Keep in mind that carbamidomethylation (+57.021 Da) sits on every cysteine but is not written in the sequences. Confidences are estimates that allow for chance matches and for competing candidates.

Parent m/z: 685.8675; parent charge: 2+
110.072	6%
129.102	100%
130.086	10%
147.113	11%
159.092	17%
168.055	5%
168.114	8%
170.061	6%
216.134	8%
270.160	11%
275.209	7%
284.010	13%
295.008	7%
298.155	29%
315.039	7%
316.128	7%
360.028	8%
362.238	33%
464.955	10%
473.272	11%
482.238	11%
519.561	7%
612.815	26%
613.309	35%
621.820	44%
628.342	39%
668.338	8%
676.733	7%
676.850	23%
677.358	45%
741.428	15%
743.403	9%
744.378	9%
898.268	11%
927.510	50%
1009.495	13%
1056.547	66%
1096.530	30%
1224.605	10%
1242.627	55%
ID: KWEWLHESKK (0.99)
Modifications: none | Precursor mass error: +4.5 ppm | Intensity explained: 85% | Bond coverage: 8 of 9 | Precursor neutral mass: 1369.720 Da
Explained peaks: y1-H2O = 129.10 | y8 = 1056.55 | y9 = 1242.63 | y7 = 927.51 | precursor-NH3(2+) = 677.36 | y9(2+) = 621.82 | y5 = 628.34 | y9-NH3(2+) = 613.31 | y3 = 362.24 | b8 = 1096.53 | b2-NH3 = 298.16 | b9(2+) = 612.82 | precursor-H2O(2+) = 676.85 | immonium W = 159.09 | y6 = 741.43 | b7 = 1009.50 | y1 = 147.11 | int HESK = 482.24 | y4-H2O = 473.27 | y1-NH3 = 130.09 | b9 = 1224.61 | int SK = 216.13 | int WE = 316.13 | y2 = 275.21 | immonium H = 110.07

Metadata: Sample: Homo sapiens. Proteins were cut into peptides with trypsin. Fragmentation | HCD.